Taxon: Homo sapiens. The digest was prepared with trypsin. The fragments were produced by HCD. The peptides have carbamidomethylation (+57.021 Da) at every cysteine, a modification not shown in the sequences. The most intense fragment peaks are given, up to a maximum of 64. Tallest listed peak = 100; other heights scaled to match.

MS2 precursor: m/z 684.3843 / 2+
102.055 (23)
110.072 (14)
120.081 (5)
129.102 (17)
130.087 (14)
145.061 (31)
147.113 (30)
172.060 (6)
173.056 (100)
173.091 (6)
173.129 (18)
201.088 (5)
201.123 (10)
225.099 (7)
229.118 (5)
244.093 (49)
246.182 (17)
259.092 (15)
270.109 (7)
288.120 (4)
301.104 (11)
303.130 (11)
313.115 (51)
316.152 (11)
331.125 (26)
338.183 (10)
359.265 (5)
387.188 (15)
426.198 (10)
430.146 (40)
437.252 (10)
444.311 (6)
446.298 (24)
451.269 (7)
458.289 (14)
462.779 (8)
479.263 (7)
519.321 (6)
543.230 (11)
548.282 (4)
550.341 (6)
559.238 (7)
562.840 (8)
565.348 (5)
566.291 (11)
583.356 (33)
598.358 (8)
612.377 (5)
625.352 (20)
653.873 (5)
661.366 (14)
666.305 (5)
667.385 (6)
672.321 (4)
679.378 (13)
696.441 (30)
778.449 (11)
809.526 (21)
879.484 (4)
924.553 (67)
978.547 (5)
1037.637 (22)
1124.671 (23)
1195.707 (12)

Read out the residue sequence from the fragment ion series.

Neutral precursor mass: 1366.754 Da, from m/z 684.3843 at charge 2+.

y series (read from the C-terminus; start 19.018, water plus a proton):
y1 147.113: +128.095 = K
y2 246.182: +99.069 = V
y3 359.265: +113.083 = L/I
y4 446.298: +87.033 = S
y5 583.356: +137.058 = H
y6 696.441: +113.085 = L/I
y7 809.526: +113.085 = L/I
y8 924.553: +115.027 = D
y9 1037.637: +113.084 = L/I
y10 1124.671: +87.034 = S
y11 1195.707: +71.036 = A
Last y ion to whole peptide (MH+): 172.05 = perhaps D + G (order unknown)

b fragments, read from the N-terminus, starting with one proton (1.007):
b(n) 173.056: +172.049 = perhaps D + G (order unknown)
b(n) 244.093: +71.037 = A
b(n) 331.125: +87.032 = S
b(n) 559.238: +228.113 = perhaps D + L/I, or E + V, or M + P (order unknown)
b(n) 672.321: +113.083 = L/I

Together the steps give {172.049}ASLDLLHSLVK, with each open stretch written as its mass. L is written for L/I.

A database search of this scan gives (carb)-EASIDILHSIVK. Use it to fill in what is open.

172.049 Da is (carb)-E, whose residues add up to 172.048.
The whole peptide comes to 1366.746 Da, against 1366.754 measured.

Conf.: 0.90
Fragment ions: 147.113 y1, 246.182 y2, 359.265 y3, 446.298 y4, 583.356 y5, 696.441 y6, 809.526 y7, 924.553 y8, 462.779 y8++, 1037.637 y9, 519.321 y9++, 1124.671 y10, 562.840 y10++, 1195.707 y11, 598.358 y11++, 173.056 b1, 244.093 b2, 331.125 b3, 559.238 b5, 672.321 b6, 129.102 y1-H2O, 130.087 y1-NH3, 565.348 y5-H2O, 313.115 b3-H2O, 426.198 b4-H2O, 145.061 a1, 303.130 a3, 173.129 int. SI-CO, 201.123 int. SI, 225.099 int. HS, 229.118 int. ID, 316.152 int. SID, 338.183 int. LHS, 387.188 int. ASID, 437.252 int. HSIV, 451.269 int. ILHS, 479.263 int. DILH, 102.055 immonium E, 110.072 immonium H